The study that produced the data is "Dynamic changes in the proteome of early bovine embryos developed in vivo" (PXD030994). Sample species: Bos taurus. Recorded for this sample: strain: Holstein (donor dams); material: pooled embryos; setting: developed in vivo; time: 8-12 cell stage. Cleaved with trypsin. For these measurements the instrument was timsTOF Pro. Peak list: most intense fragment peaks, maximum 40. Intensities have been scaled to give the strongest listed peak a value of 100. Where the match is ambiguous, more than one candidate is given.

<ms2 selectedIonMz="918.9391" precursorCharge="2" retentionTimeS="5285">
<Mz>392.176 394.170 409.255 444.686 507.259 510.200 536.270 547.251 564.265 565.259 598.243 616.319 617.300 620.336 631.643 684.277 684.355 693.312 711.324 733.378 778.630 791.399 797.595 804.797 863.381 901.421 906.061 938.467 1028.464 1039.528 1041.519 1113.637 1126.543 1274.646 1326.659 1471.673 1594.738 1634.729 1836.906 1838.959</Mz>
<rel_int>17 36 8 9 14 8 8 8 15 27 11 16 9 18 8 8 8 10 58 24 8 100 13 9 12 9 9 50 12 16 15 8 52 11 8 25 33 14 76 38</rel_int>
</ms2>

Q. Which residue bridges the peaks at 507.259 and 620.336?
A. The gap comes to 113.077. The residue that fits is leucine or isoleucine (L/I), residue mass 113.084.

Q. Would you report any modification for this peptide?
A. Yes. Modification entry: carbamidomethylation on C15.

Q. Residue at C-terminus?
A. K, lysine.

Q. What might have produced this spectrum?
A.
#1 ALYDTFSTFGNILSC[Carbamidomethyl]K, probability 0.99

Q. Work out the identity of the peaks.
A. y7+ = 791.40 | b6+ = 711.32 | y10+ = 1126.54 | y8+ = 938.47 | y3+ = 394.17 | y13-H2O+ = 1471.67 | y5+ = 620.34 | internal LYD = 392.18 | b5+ = 564.27 | y4+ = 507.26 | y14-H2O+ = 1634.73 | b9-H2O+ = 1028.46 | b6-H2O+ = 693.31

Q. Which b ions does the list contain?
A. b5 and b6.

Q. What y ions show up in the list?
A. y3, y4, y5, y7, y8 and y10.

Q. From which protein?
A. Polyadenylate-binding protein (PABPC1L, E1BNB4), residues 114 to 129.

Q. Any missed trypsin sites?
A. Count: 0.